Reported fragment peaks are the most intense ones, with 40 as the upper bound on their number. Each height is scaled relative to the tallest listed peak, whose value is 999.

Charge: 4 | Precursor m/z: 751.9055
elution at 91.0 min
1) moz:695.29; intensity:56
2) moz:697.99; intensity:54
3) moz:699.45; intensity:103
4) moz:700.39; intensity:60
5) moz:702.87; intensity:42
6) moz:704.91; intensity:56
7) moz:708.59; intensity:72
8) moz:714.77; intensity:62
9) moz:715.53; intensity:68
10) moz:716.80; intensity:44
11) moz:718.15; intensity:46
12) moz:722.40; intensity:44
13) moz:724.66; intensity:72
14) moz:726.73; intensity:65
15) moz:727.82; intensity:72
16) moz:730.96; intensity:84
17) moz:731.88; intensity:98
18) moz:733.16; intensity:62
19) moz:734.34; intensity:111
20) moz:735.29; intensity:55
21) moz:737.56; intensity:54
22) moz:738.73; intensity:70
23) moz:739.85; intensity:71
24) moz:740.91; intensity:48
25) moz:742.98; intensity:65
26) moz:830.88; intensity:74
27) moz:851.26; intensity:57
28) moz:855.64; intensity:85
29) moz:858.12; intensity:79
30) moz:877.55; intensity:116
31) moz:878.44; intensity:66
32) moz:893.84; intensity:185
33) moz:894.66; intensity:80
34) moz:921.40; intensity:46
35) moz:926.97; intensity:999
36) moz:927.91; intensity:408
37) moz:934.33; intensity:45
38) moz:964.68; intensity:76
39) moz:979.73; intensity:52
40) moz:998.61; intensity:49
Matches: {"LLVDSQLLQQLYQDSDDLKTWINKK": "90%"}
Modified residues: none
Precursor mass error: +0.4 ppm
Backbone bonds with an ion: 5 of 24
Observed mass: 3003.593 Da
Fragment assignments: [(731.88, "y12^2"), (855.64, "y21^3"), (877.55, "y14^2"), (893.84, "y22^3"), (926.97, "y23^3")]

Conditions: Cleavage enzyme: trypsin. Note that fragmentation was by CID. Expect fragment mass errors of up to 0.5 m/z.